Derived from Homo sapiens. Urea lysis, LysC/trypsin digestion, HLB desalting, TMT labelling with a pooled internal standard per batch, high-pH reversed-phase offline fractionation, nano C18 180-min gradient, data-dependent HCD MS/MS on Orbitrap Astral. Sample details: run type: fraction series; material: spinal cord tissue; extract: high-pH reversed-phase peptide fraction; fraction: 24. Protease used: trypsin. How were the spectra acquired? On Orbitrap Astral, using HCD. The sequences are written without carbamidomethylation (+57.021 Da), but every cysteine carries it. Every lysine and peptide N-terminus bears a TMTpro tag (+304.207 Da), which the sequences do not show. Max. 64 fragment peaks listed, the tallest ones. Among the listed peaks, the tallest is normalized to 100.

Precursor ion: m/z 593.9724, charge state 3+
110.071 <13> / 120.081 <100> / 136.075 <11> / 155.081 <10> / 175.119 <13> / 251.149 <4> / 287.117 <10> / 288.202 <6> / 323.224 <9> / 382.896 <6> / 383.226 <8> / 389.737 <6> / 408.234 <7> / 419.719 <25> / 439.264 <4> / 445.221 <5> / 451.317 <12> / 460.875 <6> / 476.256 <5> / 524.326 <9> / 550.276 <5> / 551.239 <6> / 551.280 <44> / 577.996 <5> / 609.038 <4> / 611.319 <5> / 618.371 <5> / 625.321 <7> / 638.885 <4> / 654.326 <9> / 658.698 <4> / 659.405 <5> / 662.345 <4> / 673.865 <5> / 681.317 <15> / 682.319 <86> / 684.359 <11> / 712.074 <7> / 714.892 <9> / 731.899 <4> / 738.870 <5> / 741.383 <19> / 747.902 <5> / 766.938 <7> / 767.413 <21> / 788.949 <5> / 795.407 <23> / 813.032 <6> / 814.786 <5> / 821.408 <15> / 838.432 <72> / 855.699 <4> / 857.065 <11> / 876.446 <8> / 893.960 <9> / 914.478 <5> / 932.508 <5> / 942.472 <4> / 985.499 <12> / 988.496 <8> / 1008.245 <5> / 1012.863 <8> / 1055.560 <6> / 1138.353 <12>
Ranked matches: {"MDMLFPGCVHLR": 0.99}
Modified residues: only the fixed ones; Elemental formula: C72[13C]7H127N19[15N]2O19S3; Theoretical neutral mass: 1778.8955 Da; Error: -0.1 ppm; Bonds covered: 9 of 11; Protein's organism: Homo sapiens; Measured neutral mass: 1778.895 Da
Peak assignments:
| m/z | ion |
|---|---|
| 110.071 | Imm-H |
| 120.081 | Imm-F |
| 155.081 | internal-PG |
| 175.119 | y1 |
| 251.149 | internal-HL |
| 288.202 | y2 |
| 408.234 | y3-NH3 |
| 419.719 | y7++ |
| 524.326 | y4 |
| 551.239 | internal-PGCVH |
| 551.280 | b2 |
| 654.326 | a3 |
| 682.319 | b3 |
| 684.359 | y5 |
| 741.383 | y6 |
| 767.413 | a4 |
| 795.407 | b4 |
| 821.408 | y7-NH3 |
| 838.432 | y7 |
| 914.478 | a5 |
| 942.472 | b5 |
| 985.499 | y8 |